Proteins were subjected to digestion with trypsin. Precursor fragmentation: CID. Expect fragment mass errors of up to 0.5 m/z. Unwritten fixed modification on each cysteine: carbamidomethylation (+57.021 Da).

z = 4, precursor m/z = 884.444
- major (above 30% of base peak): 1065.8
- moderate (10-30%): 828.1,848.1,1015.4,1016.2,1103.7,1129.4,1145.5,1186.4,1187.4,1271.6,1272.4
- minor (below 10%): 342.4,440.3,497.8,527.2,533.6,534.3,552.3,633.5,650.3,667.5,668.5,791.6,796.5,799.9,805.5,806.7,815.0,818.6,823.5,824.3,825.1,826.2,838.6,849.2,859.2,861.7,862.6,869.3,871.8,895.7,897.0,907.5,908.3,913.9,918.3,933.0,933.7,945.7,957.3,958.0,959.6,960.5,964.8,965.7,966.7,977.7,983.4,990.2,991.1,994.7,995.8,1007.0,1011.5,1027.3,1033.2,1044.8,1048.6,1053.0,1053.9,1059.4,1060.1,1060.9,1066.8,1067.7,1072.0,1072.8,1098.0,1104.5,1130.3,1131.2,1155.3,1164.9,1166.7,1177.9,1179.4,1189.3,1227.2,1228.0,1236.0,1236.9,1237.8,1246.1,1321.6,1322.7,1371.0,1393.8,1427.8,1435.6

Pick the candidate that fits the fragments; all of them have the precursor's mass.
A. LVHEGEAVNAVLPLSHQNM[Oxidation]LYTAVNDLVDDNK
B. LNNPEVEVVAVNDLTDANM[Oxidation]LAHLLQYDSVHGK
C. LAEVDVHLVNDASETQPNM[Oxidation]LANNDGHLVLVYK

B

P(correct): 98%
Fragment ions:
ion	m/z
b3	342.4
b6	667.5
b6 isotope	668.5
b7	796.5
y7	805.5
y22^3+	824.3
y23^3+	848.1
b9	994.7
y18^2+	1015.4
b10-17	1048.6
y19^2+	1072.0
y20^2+	1129.4
y21^2+	1186.4
b13	1393.8